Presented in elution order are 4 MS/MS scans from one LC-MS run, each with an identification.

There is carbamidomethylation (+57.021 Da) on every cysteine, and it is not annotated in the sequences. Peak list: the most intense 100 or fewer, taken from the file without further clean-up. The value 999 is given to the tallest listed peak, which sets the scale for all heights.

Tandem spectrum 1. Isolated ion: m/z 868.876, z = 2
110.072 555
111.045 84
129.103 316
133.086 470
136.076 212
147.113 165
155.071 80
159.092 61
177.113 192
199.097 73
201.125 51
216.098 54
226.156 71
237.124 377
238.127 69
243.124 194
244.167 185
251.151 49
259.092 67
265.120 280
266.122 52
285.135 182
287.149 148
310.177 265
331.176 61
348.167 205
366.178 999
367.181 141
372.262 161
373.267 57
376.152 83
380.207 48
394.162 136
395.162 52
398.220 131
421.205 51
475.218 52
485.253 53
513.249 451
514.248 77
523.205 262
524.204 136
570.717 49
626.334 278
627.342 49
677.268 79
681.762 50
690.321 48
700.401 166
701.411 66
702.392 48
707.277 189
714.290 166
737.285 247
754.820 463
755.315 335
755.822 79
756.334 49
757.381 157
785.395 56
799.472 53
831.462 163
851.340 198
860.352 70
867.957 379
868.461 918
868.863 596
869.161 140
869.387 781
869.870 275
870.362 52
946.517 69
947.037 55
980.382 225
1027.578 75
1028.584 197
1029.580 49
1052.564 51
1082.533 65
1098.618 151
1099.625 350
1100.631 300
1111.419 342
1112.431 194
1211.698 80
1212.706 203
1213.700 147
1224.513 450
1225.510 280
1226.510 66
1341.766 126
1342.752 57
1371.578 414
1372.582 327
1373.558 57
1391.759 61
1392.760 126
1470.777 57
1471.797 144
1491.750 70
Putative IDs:
1. DLHFLMECN[+0.9840]HEYK 99%
PTMs: deamidation on N9; Backbone bonds with an ion: 8 of 12; Observed mass: 1735.737 Da
Matched peaks:
110.072,imm H
129.103,y1-18
136.076,imm Y
147.113,y1
201.125,a2
251.151,int LH
285.135,int HF
310.177,y2
348.167,b3-18
366.178,b3
367.181,b3 iso1
398.220,int LHF
421.205,y3-18
485.253,a4
513.249,b4
514.248,b4 iso1
626.334,b5
627.342,b5 iso1
714.290,b11^2
754.820,y11^2
757.381,b6
851.340,y6
980.382,y7
1111.419,y8
1112.431,y8 iso1
1224.513,y9
1225.510,y9 iso1
1226.510,y9 iso2
1371.578,y10
1372.582,y10 iso1

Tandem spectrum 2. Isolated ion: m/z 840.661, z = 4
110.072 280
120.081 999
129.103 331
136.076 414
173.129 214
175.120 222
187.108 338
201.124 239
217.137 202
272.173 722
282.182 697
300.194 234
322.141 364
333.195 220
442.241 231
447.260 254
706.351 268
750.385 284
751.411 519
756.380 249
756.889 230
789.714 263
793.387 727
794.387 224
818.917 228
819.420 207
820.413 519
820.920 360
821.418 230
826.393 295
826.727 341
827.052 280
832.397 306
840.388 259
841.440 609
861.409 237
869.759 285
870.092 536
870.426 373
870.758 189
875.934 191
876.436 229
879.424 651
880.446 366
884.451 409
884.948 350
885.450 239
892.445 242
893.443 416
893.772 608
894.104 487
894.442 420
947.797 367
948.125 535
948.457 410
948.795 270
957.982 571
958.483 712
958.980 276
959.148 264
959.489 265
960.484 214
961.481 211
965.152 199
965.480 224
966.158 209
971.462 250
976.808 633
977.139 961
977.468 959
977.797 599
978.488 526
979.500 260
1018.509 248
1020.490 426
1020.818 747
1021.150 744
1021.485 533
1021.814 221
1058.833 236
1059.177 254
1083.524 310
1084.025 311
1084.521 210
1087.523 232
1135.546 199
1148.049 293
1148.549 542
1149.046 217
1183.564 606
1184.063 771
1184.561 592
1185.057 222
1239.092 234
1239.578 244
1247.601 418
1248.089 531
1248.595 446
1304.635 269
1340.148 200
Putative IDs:
1. VSIMSYALQAEMNHFHSNRIYDYNSVIR as its M+1 isotope 90%
PTMs: none; Backbone bonds with an ion: 15 of 27; Observed mass: 3358.615 Da (M+1 peak)
Matched peaks:
110.072,imm H
120.081,imm F
136.076,imm Y
175.120,y1
187.108,b2
282.182,b3-18
300.194,b3
322.141,int SYA
750.385,y12^2
751.411,y6
818.917,y13^2
819.420,y13^2 iso1
869.759,y21^3
870.092,b22^3
870.426,b22^3 iso1
870.758,b22^3 iso2
892.445,y14^2
893.443,y22^3
893.772,y22^3 iso1
894.104,y22^3 iso2
894.442,y22^3 iso3
947.797,y23^3
948.125,y23^3 iso1
948.457,y23^3 iso2
948.795,y23^3 iso3
976.808,y24^3
977.139,y24^3 iso1
977.468,y24^3 iso2
977.797,y24^3 iso3
1020.490,y25^3
1020.818,y25^3 iso1
1021.150,y25^3 iso2
1021.485,y25^3 iso3
1083.524,y17^2
1084.025,y17^2 iso1
1084.521,y17^2 iso2
1148.049,y18^2
1148.549,y18^2 iso1
1149.046,y18^2 iso2
1183.564,y19^2
1184.063,y19^2 iso1
1184.561,y19^2 iso2
1185.057,y19^2 iso3
1239.092,y20-17^2
1247.601,y20^2
1304.635,b22^2

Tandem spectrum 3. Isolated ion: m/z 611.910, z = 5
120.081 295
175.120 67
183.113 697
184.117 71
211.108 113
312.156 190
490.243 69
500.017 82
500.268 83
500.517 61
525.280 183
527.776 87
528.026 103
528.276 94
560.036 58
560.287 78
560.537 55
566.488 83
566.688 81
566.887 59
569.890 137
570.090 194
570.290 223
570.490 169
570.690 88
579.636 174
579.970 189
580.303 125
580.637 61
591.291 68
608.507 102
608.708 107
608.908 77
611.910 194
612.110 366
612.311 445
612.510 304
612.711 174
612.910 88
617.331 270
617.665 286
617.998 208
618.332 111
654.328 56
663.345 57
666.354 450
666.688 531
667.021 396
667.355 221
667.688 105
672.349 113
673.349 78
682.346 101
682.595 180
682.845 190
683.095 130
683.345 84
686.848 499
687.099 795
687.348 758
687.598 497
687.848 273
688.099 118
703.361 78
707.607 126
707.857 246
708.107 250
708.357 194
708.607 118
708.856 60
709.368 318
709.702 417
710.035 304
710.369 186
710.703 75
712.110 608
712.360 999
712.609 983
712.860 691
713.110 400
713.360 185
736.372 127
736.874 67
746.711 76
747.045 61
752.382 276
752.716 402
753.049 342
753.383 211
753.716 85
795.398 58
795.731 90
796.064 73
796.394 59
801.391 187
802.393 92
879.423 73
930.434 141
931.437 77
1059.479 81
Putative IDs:
1. [-17.0265]-QVTGRFEEEFIKMRMERLQAWMTR 98%
PTMs: cyclisation to pyroglutamate on the N-terminus; Backbone bonds with an ion: 10 of 23; Observed mass: 3054.514 Da
Matched peaks:
120.081,imm F
175.120,y1
183.113,a2
184.117,a2 iso1
211.108,b2
312.156,b3
490.243,int GRFE
525.280,b5
569.890,y22^5
570.090,y22^5 iso1
570.290,y22^5 iso2
570.490,y22^5 iso3
579.636,y13^3
579.970,y13^3 iso1
580.303,y13^3 iso2
580.637,y13^3 iso3
608.507,parent-17^5
608.708,parent-17^5 iso1
608.908,parent-17^5 iso2
611.910,parent^5
612.110,parent^5 iso1
612.311,parent^5 iso2
612.510,parent^5 iso3
617.331,y14^3
617.665,y14^3 iso1
617.998,y14^3 iso2
618.332,y14^3 iso3
666.354,y15^3
666.688,y15^3 iso1
667.021,y15^3 iso2
667.355,y15^3 iso3
672.349,b6
673.349,b6 iso1
709.368,y16^3
709.702,y16^3 iso1
710.035,y16^3 iso2
710.369,y16^3 iso3
752.382,y17^3
752.716,y17^3 iso1
753.049,y17^3 iso2
753.383,y17^3 iso3
795.398,y18^3
795.731,y18^3 iso1
796.064,y18^3 iso2
796.394,y18^3 iso3
801.391,b7
802.393,b7 iso1
930.434,b8
931.437,b8 iso1
1059.479,b9

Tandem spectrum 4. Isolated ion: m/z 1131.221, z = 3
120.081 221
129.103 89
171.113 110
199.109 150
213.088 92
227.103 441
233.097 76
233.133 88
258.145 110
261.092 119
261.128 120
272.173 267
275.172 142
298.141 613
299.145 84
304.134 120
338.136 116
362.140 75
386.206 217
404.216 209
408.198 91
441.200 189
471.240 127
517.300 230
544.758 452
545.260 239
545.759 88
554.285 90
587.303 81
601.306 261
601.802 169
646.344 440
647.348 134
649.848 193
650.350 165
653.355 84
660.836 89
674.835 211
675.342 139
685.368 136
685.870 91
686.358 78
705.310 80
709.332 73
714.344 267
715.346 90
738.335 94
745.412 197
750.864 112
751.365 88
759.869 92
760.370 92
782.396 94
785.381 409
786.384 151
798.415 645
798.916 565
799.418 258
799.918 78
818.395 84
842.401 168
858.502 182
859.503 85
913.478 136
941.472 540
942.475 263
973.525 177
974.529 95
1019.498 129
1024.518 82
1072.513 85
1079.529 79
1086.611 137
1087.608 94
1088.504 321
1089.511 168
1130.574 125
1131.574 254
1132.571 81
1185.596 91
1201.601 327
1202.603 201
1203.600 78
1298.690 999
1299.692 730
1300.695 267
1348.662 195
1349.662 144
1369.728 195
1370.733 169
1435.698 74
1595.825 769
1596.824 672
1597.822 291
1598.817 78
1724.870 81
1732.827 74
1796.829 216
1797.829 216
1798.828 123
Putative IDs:
1. AERDELAGVM[+15.9949]IFSTMEPEAPDLDLVEIEQK 99%
PTMs: oxidation on M10; Backbone bonds with an ion: 20 of 29; Observed mass: 3390.641 Da
Matched peaks:
120.081,imm F
129.103,y1-18
199.109,int EP-28
213.088,int PD
227.103,int EP
233.097,int TM
233.133,int M[+15.9949]I-28
258.145,y2-17
261.092,int ME
261.128,int M[+15.9949]I
275.172,y2
298.141,int PEA
299.145,int PEA iso1
304.134,int GVM[+15.9949]
362.140,int TME
386.206,y3-18
404.216,y3
408.198,int M[+15.9949]IF
441.200,int PDLD
471.240,b9^2
517.300,y4
544.758,b10^2
545.260,b10^2 iso1
545.759,b10^2 iso2
554.285,int PDLDL
601.306,b11^2
646.344,y5
647.348,y5 iso1
649.848,y11^2
650.350,y11^2 iso1
653.355,int PDLDLV
674.835,b12^2
675.342,b12^2 iso1
685.368,y12^2
685.870,y12^2 iso1
714.344,b6
715.346,b6 iso1
745.412,y6
759.869,b14-18^2
760.370,b14-18^2 iso1
785.381,b7
786.384,b7 iso1
798.415,y14^2
798.916,y14^2 iso1
799.418,y14^2 iso2
799.918,y14^2 iso3
842.401,b8
858.502,y7
859.503,y7 iso1
913.478,a9
941.472,b9
942.475,b9 iso1
973.525,y8
974.529,y8 iso1
1086.611,y9
1087.608,y9 iso1
1088.504,b10
1089.511,b10 iso1
1201.601,b11
1202.603,b11 iso1
1203.600,b11 iso2
1298.690,y11
1299.692,y11 iso1
1300.695,y11 iso2
1348.662,b12
1349.662,b12 iso1
1369.728,y12
1370.733,y12 iso1
1435.698,b13
1595.825,y14
1596.824,y14 iso1
1597.822,y14 iso2
1598.817,y14 iso3
1724.870,y15
1732.827,b16-64
1796.829,b16
1797.829,b16 iso1
1798.828,b16 iso2

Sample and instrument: The specimen is from Homo sapiens. Proteins were cut into peptides with trypsin. Fragmentation by HCD.